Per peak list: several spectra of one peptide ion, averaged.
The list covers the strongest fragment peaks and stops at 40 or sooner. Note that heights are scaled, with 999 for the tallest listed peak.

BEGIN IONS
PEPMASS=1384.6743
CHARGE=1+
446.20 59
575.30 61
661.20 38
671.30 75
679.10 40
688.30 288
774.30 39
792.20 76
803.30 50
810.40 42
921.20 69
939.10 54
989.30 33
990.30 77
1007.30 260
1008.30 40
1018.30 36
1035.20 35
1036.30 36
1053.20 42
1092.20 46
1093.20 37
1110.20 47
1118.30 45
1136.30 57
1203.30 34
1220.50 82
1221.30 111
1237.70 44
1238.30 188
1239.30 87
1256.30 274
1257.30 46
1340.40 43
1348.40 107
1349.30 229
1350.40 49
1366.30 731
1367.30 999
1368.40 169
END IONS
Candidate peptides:
* FTEGFDIENGKK, probability 99%
Calculated mass: 1383.6670 Da
Cleavages seen: 3 of 11
Protein: Glycerophosphodiester phosphodiesterase, periplasmic (glpQ, P09394)
Protein positions: 117-128
Organism: Escherichia coli
Stretches of unproven order: F1-E3, G4-D6, I7-K11
Fragment annotation: 679.10 -> b6-H2O | 688.30 -> y6 | 792.20 -> b7-H2O | 921.20 -> b8-H2O | 1007.30 -> y9 | 1008.30 -> y9 M+1 | 1035.20 -> b9-H2O | 1220.50 -> b11-H2O | 1238.30 -> b11 | 1239.30 -> b11 M+1 | 1366.30 -> precursor-H2O | 1367.30 -> precursor-NH3

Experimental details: Sample: Escherichia coli. MS/MS fragmentation: CID. Fragment masses are of low resolution, good to about 0.5 m/z.